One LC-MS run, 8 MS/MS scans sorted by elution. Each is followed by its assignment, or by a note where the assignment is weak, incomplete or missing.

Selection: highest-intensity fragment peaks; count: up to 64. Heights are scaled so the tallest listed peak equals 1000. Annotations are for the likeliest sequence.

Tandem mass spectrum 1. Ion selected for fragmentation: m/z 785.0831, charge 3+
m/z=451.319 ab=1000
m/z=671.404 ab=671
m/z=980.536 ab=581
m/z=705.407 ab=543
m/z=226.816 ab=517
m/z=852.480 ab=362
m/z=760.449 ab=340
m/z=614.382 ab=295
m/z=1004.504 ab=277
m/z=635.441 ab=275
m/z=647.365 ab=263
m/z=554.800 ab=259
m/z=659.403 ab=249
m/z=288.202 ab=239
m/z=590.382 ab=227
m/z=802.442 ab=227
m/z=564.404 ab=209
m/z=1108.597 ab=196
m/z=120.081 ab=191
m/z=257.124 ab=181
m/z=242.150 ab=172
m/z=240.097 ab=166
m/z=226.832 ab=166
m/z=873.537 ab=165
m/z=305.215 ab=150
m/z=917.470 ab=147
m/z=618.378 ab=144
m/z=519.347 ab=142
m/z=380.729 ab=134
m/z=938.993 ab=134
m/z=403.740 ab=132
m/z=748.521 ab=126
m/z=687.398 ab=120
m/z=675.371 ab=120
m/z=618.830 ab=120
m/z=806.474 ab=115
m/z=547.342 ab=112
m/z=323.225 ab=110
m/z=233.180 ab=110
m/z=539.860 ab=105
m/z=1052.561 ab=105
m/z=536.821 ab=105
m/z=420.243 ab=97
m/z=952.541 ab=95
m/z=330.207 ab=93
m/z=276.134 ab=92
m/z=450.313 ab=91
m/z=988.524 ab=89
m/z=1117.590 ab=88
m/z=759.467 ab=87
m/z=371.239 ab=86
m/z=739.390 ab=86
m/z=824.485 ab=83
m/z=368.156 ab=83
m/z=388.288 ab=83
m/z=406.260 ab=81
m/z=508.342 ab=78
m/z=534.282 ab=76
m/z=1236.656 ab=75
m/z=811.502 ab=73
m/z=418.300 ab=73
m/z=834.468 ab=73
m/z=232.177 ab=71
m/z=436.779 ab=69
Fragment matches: none
Candidate peptides: none found
Neutral mass: 2352.227 Da

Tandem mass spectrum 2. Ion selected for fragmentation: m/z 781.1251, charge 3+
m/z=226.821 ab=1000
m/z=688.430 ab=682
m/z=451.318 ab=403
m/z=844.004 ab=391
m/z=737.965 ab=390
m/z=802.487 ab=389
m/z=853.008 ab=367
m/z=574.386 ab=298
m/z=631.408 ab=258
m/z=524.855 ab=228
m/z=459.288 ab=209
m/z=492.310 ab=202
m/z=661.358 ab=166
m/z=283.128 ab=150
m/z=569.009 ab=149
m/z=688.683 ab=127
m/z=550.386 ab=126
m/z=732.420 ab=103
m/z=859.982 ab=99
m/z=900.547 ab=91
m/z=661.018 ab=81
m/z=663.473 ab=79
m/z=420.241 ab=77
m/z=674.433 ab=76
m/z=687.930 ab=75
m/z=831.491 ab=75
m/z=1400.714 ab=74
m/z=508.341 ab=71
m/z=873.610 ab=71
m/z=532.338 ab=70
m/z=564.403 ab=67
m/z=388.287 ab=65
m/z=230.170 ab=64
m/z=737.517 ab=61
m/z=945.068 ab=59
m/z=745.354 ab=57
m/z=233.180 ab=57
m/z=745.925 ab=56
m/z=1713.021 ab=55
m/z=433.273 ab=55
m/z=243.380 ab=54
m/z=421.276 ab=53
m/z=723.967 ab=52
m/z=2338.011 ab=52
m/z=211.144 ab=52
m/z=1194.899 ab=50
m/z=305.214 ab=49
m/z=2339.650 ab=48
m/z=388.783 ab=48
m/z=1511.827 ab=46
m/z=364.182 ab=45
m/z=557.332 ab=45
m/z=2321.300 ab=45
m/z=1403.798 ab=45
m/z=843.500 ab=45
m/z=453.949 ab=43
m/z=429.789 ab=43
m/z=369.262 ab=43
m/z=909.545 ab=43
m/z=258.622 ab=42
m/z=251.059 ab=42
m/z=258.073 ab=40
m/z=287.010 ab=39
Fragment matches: y2 +TY 283.13, b1 +[TMTpro]-K[TMTpro] 737.52, b1^2 369.26, b4^2 +PTI 524.86, b5^2 +V 574.39, b6^2 +N 631.41, b7^2 +N 688.43, b8^2 +V 737.97, b9^2 +E 802.49, b10^2 +T 853.01, b11^2 +L 909.55, b12^2 +A 945.07, y3-H2O 364.18, b10-H2O^2 844.00, b11-H2O^2 900.55, intact tag 305.21
Candidate peptides:
  [TMTpro]-K[TMTpro]PTIVNNVETLAAVTY (99%)
PTMs: a TMTpro tag on the N-terminus and a TMTpro tag on K1
Precursor mass error: -0.6 ppm
Neutral mass: 2340.353 Da

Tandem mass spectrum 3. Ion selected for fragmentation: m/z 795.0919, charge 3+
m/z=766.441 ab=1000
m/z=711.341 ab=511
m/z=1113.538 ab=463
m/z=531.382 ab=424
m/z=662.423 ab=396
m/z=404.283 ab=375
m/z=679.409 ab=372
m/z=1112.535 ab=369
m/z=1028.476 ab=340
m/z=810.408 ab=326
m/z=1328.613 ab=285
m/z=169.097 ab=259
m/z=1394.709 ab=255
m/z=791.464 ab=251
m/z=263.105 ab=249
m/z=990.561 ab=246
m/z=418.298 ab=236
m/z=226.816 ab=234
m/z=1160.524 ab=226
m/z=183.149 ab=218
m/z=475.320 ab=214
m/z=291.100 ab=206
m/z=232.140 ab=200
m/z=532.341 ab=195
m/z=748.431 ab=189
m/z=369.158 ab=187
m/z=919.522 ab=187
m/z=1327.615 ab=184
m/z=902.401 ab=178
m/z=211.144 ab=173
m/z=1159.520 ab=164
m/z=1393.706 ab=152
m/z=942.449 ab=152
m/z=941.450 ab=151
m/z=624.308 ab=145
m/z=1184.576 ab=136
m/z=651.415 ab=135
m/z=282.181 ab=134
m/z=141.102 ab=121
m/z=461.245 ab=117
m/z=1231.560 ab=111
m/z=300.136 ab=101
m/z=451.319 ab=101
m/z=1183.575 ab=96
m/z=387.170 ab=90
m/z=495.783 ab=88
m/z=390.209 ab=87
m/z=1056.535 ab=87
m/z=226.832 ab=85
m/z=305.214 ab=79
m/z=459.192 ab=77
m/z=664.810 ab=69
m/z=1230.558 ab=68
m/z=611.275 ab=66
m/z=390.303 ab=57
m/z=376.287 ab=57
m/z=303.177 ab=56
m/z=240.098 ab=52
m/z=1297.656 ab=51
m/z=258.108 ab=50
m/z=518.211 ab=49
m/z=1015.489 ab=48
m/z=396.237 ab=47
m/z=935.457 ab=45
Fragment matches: y2 +GR 232.14, y5 +YTN[Deamidated] 611.28, y7 +YQ 902.40, y8 +I 1015.49, y9 +P 1112.54, y10 +A 1183.58, y12 +PI 1393.71, b1 +[TMTpro]-I 418.30, b2 +L 531.38, b3 +M 662.42, b4 +E 791.46, b5 +Q 919.52, b6 +A 990.56, a1 390.30, API internal 282.18, intact tag 305.21, y9 13C 1113.54, y10 13C 1184.58, y12 13C 1394.71
Candidate peptides:
  [TMTpro]-ILMEQAPIAPIYQYTN[Deamidated]GR (90%)
PTMs: a TMTpro tag on the N-terminus and deamidation on N16
Precursor mass error: -1.7 ppm
Neutral mass: 2382.254 Da

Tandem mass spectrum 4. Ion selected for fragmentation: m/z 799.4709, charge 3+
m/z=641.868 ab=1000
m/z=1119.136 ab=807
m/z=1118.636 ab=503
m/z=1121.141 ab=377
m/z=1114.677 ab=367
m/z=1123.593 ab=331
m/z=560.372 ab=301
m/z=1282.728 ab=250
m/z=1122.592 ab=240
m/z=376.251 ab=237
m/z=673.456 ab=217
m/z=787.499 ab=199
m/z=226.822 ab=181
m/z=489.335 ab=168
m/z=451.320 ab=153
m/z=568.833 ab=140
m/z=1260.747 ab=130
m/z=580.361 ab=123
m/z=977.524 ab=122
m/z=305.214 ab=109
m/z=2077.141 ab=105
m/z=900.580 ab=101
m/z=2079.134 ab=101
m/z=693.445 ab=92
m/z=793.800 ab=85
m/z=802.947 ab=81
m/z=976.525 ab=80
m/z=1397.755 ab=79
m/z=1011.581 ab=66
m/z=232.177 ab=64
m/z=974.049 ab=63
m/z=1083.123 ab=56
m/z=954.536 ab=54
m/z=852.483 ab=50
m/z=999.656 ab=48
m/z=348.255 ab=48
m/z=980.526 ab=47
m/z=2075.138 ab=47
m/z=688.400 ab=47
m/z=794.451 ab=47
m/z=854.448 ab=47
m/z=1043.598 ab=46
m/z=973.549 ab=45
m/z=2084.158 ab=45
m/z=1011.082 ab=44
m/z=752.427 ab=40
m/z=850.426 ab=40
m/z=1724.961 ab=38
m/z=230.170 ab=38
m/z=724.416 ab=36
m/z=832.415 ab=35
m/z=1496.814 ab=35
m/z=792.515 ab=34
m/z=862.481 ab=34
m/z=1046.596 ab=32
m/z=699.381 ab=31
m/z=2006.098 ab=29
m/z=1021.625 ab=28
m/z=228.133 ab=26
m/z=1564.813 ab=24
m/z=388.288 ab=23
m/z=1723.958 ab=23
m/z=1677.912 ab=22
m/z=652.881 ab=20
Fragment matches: none
Candidate peptides: no confident match
Neutral mass: 2395.391 Da

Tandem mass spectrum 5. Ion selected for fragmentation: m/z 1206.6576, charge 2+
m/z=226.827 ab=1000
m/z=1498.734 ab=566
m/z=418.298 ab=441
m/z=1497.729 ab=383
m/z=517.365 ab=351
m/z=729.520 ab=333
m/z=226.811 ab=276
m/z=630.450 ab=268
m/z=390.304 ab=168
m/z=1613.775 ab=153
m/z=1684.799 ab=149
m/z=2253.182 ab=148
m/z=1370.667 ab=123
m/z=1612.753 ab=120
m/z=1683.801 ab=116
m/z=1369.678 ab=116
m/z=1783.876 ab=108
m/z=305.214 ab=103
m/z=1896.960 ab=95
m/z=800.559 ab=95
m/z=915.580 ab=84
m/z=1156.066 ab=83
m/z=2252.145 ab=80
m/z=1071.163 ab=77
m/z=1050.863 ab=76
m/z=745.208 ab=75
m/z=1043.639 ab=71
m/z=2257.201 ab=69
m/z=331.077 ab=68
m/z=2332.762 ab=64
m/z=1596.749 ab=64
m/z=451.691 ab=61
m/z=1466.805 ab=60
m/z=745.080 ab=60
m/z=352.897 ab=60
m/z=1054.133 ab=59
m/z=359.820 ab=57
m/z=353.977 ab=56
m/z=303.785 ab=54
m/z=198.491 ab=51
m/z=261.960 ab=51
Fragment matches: y12 1369.68, y14 +GA 1497.73, y15 +N[Deamidated] 1612.75, y16 +A 1683.80, b1 +[TMTpro]-I 418.30, b2 +V 517.37, b3 +I 630.45, b4 +V 729.52, b5 +A 800.56, b6 +N[Deamidated] 915.58, b8 +GA 1043.64, a1 390.30, intact tag 305.21, y14 13C 1498.73, y16 13C 1684.80
Candidate peptides:
  [TMTpro]-IVIVAN[Deamidated]GAPYGSESLFNSLR (90%)
PTMs: a TMTpro tag on the N-terminus and deamidation on N6
Precursor mass error: -0.6 ppm
Neutral mass: 2411.301 Da

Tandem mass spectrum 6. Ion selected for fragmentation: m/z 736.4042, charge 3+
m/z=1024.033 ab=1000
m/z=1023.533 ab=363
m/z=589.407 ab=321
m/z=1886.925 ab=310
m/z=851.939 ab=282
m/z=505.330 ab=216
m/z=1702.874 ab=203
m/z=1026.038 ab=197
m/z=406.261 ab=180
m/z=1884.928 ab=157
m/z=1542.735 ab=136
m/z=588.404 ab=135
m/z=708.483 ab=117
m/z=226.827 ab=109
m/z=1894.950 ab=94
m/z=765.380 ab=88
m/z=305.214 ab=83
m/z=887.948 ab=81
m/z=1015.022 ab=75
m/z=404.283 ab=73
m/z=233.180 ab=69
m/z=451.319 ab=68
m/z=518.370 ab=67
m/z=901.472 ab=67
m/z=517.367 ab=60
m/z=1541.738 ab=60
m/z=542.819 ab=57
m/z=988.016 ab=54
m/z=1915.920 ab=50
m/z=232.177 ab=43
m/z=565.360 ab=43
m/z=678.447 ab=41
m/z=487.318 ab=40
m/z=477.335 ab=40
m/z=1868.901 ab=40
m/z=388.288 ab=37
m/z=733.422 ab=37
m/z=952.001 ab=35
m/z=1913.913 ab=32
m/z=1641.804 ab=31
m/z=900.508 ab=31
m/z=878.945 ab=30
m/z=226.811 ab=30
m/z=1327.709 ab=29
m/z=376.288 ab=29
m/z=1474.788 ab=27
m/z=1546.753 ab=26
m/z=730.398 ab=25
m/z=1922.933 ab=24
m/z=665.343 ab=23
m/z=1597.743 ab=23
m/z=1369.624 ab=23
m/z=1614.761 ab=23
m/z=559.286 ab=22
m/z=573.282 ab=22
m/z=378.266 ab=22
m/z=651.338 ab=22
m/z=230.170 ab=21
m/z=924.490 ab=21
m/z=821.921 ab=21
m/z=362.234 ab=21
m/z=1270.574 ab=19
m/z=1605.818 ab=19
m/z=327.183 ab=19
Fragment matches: none
Candidate peptides: unknown
Neutral mass: 2206.191 Da

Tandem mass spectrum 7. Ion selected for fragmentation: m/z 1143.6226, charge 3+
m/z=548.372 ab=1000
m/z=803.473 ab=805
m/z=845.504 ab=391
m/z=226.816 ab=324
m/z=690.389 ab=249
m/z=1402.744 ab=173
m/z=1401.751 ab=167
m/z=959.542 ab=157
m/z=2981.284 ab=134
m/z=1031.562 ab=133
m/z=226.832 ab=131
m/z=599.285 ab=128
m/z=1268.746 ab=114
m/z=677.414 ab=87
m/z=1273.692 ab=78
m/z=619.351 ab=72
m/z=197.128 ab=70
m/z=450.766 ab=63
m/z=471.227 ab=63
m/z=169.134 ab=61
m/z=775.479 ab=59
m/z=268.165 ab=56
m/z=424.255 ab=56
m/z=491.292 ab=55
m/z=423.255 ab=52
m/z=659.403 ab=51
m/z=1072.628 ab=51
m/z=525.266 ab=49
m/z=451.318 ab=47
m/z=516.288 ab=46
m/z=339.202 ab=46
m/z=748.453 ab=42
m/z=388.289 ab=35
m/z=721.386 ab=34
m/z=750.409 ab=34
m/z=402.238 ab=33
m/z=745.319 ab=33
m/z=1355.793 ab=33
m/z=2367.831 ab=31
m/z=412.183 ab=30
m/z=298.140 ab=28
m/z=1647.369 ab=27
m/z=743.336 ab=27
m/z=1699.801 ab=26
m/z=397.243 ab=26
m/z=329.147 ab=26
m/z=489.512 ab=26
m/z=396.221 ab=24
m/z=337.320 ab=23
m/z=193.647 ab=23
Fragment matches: y1 +K[TMTpro] 451.32, y2 +P 548.37, y3 +E 677.41, y4 +A 748.45, y5 +P 845.50, y5^2 423.26, y6 +N 959.54, y7 +I 1072.63, y9 +PV 1268.75, y10 +S 1355.79, b1 +[TMTpro]-W 491.29, b2 +Q 619.35, b3 +A 690.39, b4 +L 803.47, b6 +PM 1031.56, b8 +LE 1273.69, b9 +Q 1401.75, y3-H2O 659.40, a4 775.48, PV-CO internal 169.13, PV internal 197.13, PVA internal 268.17, PAE internal 298.14, AAGE internal 329.15, PVAA internal 339.20, QPVA internal 396.22, SPVI internal 397.24, NPAE internal 412.18, PVIN internal 424.26, PMLE internal 471.23, PVAAGE internal 525.27, PMLEQ internal 599.29, b9 13C 1402.74
Candidate peptides:
  [TMTpro]-WQALPMLEQPVAAGEM[Oxidation]SPVINPAEPK[TMTpro] selected as M+1 (80%)
  [TMTpro]-WQALPMLEQP[Oxidation]VAAGEMSPVINPAEPK[TMTpro] selected as M+1 (5%)
These differ only in where the modification sits.
Neutral mass: 3427.846 Da (M+1 peak)

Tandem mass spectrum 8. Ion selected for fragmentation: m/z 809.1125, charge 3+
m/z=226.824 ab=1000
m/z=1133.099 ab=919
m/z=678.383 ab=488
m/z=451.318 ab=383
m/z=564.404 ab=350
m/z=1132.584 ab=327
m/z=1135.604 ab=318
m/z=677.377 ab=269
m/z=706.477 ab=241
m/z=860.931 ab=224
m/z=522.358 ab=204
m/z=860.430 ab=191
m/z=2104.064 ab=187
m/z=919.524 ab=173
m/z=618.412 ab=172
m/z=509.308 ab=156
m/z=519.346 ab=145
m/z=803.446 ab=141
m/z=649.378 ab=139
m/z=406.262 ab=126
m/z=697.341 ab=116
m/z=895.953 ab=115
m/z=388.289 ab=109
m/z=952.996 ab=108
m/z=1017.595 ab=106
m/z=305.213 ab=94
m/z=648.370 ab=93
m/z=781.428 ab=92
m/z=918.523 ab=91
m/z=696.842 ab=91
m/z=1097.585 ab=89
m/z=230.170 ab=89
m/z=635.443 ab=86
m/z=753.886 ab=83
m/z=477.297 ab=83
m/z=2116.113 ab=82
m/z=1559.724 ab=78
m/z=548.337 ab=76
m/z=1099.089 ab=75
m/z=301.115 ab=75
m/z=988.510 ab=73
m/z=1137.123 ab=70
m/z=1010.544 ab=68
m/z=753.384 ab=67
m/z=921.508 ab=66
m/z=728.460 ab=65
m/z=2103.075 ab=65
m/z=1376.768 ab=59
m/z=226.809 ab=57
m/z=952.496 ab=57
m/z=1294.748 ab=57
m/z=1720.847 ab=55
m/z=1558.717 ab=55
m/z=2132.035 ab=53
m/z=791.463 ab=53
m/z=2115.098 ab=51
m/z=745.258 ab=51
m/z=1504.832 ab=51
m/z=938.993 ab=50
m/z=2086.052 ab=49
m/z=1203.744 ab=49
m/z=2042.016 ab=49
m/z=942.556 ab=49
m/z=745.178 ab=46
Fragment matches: y1 +K[TMTpro] 451.32, y2 +A 522.36, y3 +I 635.44, y4 +A 706.48, y6 +VD[Cation:Na] 942.56, y10 1376.77, y11 +Q 1504.83, y16^2 1010.54, b1 +[TMTpro]-T 406.26, b2 +A 477.30, b3 +A 548.34, b4 +E 677.38, b6 +MI 921.51, y3-NH3 618.41, prec-NH3^3 803.45, intact tag 305.21
Candidate peptides:
  [TMTpro]-TAAEMIQSSFLVDAIAK[TMTpro] and a sodium ion in place of a proton (+21.982 Da), position not fixed by the fragments (90%)
Neutral mass: 2424.316 Da

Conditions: The enzyme used for digestion was trypsin. Acquisition instrument: Orbitrap Fusion Lumos.